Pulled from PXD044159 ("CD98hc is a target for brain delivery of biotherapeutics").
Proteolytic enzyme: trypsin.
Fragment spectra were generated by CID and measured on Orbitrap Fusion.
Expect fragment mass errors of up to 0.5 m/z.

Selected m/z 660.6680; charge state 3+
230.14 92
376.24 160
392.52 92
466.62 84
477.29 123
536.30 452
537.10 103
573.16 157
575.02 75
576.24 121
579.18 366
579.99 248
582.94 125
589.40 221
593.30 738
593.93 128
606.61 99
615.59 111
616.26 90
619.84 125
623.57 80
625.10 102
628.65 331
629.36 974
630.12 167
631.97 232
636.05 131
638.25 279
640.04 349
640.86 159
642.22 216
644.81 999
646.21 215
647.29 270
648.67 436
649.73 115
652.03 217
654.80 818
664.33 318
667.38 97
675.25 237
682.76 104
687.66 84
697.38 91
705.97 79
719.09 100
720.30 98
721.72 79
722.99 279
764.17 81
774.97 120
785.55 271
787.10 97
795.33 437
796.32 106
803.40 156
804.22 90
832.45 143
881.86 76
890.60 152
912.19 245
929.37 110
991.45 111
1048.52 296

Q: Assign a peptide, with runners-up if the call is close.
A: [+229.1629]-SC[+57.0215]VVQSTGHMQC[+57.0215]K[+229.1629]
Probability: 99%
Other contenders: none close

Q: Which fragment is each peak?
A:
m/z 654.80: precursor-H2O^3+
m/z 593.30: b9^2+
m/z 536.30: y2
m/z 795.33: y4
m/z 664.33: y3
m/z 1048.52: b8
m/z 722.99: b11^2+
m/z 675.25: b4
m/z 589.40: y8^2+
m/z 376.24: y1
m/z 803.40: b5
m/z 832.45: y12^2+
m/z 477.29: b2
m/z 576.24: b3
m/z 991.45: b7
m/z 796.32: y4 iso1
m/z 804.22: b5 iso1